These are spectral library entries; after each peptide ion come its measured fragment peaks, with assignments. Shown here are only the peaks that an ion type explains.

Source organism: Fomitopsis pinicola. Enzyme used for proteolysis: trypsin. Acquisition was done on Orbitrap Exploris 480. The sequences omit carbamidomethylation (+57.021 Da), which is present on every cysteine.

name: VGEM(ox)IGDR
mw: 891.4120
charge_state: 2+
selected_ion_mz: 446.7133
Mass,height,Ion
129.102,500,a(2)
157.097,341,b(2)
158.092,63,y(1)-NH3
175.119,698,y(1)
286.141,115,b(3)
304.149,110,y(5) 2+
347.168,566,y(3)
433.169,108,b(4)
460.250,460,y(4)
543.292,223,y(5)-CH4SO
607.287,315,y(5)
729.353,1000,y(7)-CH4SO
736.334,174,y(6)
775.344,76,y(7)-H2O
793.354,702,y(7)
$$$$
Confidence: firm, 99%

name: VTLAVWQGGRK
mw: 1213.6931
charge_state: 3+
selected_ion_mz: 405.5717
Mass,height,Ion
129.102,574,y(1)-H2O
130.086,184,y(1)-NH3
147.112,250,y(1)
159.092,536,imm(W)
173.129,632,a(2)
201.122,396,b(2)
286.178,236,TLA internal
366.203,463,y(6) 2+
417.259,505,y(4)
451.253,410,y(8) 2+
507.797,188,y(9) 2+
545.317,637,y(5)
731.393,1000,y(6)
830.464,432,y(7)
901.504,520,y(8)
$$$$
Confidence: firm, 99%